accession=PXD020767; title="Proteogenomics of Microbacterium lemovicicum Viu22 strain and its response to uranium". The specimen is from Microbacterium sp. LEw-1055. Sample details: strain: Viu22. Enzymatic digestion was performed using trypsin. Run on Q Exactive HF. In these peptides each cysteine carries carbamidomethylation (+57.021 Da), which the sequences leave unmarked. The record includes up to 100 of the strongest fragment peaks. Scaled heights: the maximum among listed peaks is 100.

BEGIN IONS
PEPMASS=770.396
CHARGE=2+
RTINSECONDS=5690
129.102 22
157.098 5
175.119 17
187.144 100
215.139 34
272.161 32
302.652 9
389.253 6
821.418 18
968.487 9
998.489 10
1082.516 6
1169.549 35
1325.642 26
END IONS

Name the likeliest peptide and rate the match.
{"TIGVSNFTEAMLTR": "99%"}

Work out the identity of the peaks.
187.14 = a(2); 215.14 = b(2); 272.16 = b(3); 1325.64 = y(12); 129.10 = internal GV-CO; 821.42 = y(7); 175.12 = y(1); 968.49 = y(8); 389.25 = y(3); 157.10 = internal GV

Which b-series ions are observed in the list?
b2 and b3.

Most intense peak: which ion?
That peak, m/z 187.144, is a(2): the first 2 residues (TI), charge 1+, minus CO.